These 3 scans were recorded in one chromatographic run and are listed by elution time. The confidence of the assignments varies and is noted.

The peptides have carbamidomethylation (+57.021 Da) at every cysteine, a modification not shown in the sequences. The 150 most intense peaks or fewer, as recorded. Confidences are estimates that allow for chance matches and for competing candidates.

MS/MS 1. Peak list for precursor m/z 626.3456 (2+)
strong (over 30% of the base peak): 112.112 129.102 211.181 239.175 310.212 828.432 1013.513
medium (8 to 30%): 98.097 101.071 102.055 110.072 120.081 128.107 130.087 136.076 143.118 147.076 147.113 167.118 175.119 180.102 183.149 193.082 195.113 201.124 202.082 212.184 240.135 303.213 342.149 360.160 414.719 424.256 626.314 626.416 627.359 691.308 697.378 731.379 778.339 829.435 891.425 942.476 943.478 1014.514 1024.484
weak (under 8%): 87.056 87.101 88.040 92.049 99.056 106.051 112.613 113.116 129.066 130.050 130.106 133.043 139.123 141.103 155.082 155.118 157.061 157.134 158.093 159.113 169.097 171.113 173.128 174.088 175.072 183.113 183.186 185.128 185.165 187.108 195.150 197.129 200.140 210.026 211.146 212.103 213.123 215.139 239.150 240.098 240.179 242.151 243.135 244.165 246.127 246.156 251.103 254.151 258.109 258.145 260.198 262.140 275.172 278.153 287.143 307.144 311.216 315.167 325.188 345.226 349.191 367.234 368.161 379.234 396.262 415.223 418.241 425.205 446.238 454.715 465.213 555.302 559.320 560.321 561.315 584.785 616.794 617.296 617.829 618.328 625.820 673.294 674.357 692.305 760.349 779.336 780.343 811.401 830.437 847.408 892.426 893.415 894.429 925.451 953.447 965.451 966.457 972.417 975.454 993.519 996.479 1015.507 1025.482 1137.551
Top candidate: [+26.0157]-VLANPGNSQVAR
Confidence in the match: 0.75
Peak identities: 87.056 = N immonium, 98.097 = a1, 101.071 = Q immonium, 158.093 = y1-NH3, 175.119 = y1, 211.181 = a2, 212.184 = a2 isotope, 239.175 = b2, 240.179 = b2 isotope, 246.156 = y2, 310.212 = b3, 311.216 = b3 isotope, 315.167 = int SQV, 345.226 = y3, 396.262 = a4, 414.719 = y8 2+, 415.223 = y8 2+ isotope, 424.256 = b4, 617.829 = precursor-NH3 2+, 618.328 = precursor-NH3 2+ isotope, 674.357 = y6, 731.379 = y7, 811.401 = y8-NH3, 828.432 = y8, 829.435 = y8 isotope, 830.437 = y8 2nd isotope, 925.451 = y9-NH3, 942.476 = y9, 943.478 = y9 isotope, 996.479 = y10-NH3, 1013.513 = y10, 1014.514 = y10 isotope

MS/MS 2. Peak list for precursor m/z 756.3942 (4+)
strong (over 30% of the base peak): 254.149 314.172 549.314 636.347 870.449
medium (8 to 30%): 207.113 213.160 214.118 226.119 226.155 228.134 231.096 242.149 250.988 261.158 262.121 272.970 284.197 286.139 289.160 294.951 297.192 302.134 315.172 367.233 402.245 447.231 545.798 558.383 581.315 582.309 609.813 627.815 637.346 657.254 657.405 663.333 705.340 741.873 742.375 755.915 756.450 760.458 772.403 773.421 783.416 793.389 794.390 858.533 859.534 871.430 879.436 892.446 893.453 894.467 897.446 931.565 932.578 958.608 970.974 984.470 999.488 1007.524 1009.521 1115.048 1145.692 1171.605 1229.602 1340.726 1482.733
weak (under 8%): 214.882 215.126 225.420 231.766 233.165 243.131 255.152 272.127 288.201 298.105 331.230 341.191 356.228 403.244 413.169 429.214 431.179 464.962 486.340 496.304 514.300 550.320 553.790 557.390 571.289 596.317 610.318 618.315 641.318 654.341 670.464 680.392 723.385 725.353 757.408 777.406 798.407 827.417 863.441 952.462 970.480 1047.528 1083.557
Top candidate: AEIIPGVLFIDEVHM[+15.9949]LDIESFSFLNR selected as M+2
Confidence in the match: 0.90
Chemical formula: C139H214N32O41S
Share of listed intensity explained: 31%
Peak identities: 254.149 = int PGV, 255.152 = int PGV isotope, 289.160 = y2, 314.172 = b3, 315.172 = b3 isotope, 367.233 = int IPGV, 402.245 = y3, 403.244 = y3 isotope, 514.300 = int PGVLF, 549.314 = y4, 550.320 = y4 isotope, 636.347 = y5, 637.346 = y5 isotope, 680.392 = b7, 783.416 = y6, 870.449 = y7, 952.462 = y16-CH4SO 2+, 984.470 = y16 2+, 999.488 = y8, 1007.524 = precursor 3+

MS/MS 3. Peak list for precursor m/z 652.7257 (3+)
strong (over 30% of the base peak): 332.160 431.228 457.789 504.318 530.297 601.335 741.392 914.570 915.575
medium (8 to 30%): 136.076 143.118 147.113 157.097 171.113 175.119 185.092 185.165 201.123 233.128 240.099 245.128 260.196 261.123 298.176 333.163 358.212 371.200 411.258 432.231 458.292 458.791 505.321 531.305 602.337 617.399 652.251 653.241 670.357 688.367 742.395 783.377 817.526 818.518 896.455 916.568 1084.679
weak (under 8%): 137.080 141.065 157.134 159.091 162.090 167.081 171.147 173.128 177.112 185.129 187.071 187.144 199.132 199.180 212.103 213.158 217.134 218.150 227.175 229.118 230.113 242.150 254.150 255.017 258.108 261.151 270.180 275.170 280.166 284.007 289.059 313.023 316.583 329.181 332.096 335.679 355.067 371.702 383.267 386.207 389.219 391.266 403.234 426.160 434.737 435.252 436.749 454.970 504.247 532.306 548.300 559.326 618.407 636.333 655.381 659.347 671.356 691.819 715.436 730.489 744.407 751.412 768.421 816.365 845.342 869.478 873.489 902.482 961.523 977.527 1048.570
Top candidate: [+42.0106]-AFAVVASALGIPSLLPFLK
Confidence in the match: 0.90
Chemical formula: C96H154N20O23
Precursor error: +2.9 ppm
Share of listed intensity explained: 72%
Peak identities: 143.118 = int AV-CO, 147.113 = y1, 157.097 = int PS-CO, 157.134 = int AL-CO, 167.081 = int PS-H2O, 171.113 = int AV, 173.128 = int SL-CO, 185.092 = int PS, 185.129 = int AL, 199.180 = int LL-CO, 201.123 = int SL, 212.103 = int ASA-H2O, 217.134 = int PF-CO, 227.175 = int LL, 230.113 = int ASA, 233.128 = a2, 242.150 = int ALG, 245.128 = int PF, 260.196 = y2, 261.123 = b2, 270.180 = int AVV, 280.166 = int IPS-H2O, 298.176 = int IPS, 329.181 = int VASA, 332.160 = b3, 333.163 = b3 isotope, 358.212 = int LPF, 403.234 = a4, 411.258 = int IPSL, 431.228 = b4, 432.231 = b4 isotope, 457.789 = y8 2+, 458.292 = y8 2+ isotope, 458.791 = y8 2+ 2nd isotope, 504.318 = y4, 505.321 = y4 isotope, 530.297 = b5, 531.305 = b5 isotope, 532.306 = b5 2nd isotope, 601.335 = b6, 602.337 = b6 isotope, 617.399 = y5, 618.407 = y5 isotope, 655.381 = int PSLLPF, 670.357 = b7-H2O, 671.356 = b7-H2O isotope, 688.367 = b7, 730.489 = y6, 741.392 = b8-H2O, 742.395 = b8-H2O isotope, 914.570 = y8, 915.575 = y8 isotope, 1084.679 = y10

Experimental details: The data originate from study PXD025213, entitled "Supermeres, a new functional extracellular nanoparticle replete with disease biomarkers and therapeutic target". Material from Homo sapiens was analysed. enzyme=trypsin. Instrument and fragmentation method: Q Exactive Plus, HCD.